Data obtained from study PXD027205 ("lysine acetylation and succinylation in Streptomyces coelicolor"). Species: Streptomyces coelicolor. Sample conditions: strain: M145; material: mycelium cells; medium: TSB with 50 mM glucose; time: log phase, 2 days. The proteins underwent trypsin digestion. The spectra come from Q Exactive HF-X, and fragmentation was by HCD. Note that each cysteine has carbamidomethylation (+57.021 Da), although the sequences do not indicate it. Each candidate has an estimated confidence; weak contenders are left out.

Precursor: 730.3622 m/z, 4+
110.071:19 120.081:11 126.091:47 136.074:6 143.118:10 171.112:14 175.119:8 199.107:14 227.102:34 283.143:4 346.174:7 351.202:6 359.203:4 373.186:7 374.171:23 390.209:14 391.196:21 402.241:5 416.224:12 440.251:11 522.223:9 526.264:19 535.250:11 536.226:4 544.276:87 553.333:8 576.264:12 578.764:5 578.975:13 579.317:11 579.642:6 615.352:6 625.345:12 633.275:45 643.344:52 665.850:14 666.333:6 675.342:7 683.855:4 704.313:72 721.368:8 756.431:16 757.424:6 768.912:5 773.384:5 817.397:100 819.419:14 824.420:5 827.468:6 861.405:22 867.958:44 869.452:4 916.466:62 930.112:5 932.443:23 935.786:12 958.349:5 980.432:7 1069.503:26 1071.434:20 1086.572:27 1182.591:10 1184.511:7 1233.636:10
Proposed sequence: LGGTCLHNGCIPTK[Carbamyl]ALLHAGEVADQSR
Estimated confidence: 30%
Precursor neutral mass: 2917.420 Da
What each peak is:
110.071: Imm-H
143.118: a2
171.112: b2
175.119: y1
373.186: y3-17
390.209: y3
535.250: y10^2
675.342: y6
683.855: y13^2
861.405: y8
916.466: b17-18^2
932.443: y9
935.786: y26^3
1069.503: y10
1182.591: y11